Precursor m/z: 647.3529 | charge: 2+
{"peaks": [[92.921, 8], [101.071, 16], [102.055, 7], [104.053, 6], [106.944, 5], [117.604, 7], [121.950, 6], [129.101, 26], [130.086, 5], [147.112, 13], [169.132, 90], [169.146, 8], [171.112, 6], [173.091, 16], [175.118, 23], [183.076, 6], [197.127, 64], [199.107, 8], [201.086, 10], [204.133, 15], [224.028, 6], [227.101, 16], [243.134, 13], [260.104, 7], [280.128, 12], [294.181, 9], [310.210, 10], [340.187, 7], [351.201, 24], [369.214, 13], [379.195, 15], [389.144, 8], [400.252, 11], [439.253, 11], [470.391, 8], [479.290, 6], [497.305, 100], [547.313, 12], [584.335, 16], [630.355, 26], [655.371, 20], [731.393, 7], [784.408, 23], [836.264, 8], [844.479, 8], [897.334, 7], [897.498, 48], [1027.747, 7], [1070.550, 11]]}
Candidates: {"EAPVLEASPPVGK": 0.99}
Modifications: none
Formula: C58H96N14O19
Error: -4.9 ppm
Intensity explained: 71%
Bond coverage: 9 of 12
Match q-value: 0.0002
From protein: Uncharacterized protein (NITMOv2_2532, A0A0K2GDC0)
Organism: Nitrospira moscoviensis
What each peak is: 102.055 = a1+, 129.101 = y1-H2O+, 130.086 = y1-NH3+, 147.112 = y1+, 169.132 = PV-CO internal, 173.091 = a2+, 183.076 = b2-H2O+, 197.127 = PV internal, 201.086 = b2+, 204.133 = y2+, 243.134 = LE internal, 280.128 = b3-H2O+, 294.181 = PPV internal, 310.210 = PVL internal, 351.201 = PPVG internal, 379.195 = b4-H2O+, 400.252 = y4+, 439.253 = PVLE internal, 497.305 = y5+, 547.313 = y11++, 584.335 = y6+, 655.371 = y7+, 784.408 = y8+, 897.498 = y9+

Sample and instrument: Sample species: Nitrospira moscoviensis. Recorded for this sample: run type: fraction series; strain: M-1; genome: NZ_CP011801.1; material: cells; medium: NOB mineral salts medium with nitrite; setting: membrane bioreactor, steady state; extract: soluble protein fraction, high pH reversed-phase fractionated; fraction: high pH fraction 2. Enzymatic digestion was performed using trypsin. Acquisition instrument: Q Exactive.